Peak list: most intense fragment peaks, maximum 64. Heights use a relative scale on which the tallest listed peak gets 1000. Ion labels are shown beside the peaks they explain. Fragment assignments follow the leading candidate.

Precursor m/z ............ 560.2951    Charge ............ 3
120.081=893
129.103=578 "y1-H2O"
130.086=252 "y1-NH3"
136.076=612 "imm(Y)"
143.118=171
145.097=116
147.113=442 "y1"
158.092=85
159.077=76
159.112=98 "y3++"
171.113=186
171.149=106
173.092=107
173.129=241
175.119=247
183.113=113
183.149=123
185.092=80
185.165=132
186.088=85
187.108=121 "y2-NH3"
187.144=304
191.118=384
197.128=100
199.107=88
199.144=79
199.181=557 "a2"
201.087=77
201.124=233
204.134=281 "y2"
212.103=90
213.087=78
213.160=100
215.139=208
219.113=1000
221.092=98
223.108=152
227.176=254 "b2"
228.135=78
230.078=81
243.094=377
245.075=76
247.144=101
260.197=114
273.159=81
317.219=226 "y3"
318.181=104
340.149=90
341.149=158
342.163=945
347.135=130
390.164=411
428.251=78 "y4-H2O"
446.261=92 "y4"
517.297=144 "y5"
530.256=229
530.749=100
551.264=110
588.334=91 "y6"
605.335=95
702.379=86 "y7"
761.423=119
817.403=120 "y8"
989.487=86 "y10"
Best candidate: IIYGGSVTADNAAELGK
Confidence in the match: 99%
Modifications: none | Mass error: +3.6 ppm | Explained intensity: 31% | Backbone bonds with an ion: 10 of 16 | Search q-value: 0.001 | Source protein: Triosephosphate isomerase (tpi-1, Q10657) | Position in protein: 205-221 | Order not shown by the fragments: Y3-V7, T8-A9

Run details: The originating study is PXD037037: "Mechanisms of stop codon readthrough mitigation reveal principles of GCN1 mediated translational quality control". Species listed for the study: Caenorhabditis elegans and Homo sapiens. Digestion protease: trypsin. Mass spectrometer Q Exactive HF, fragmentation HCD.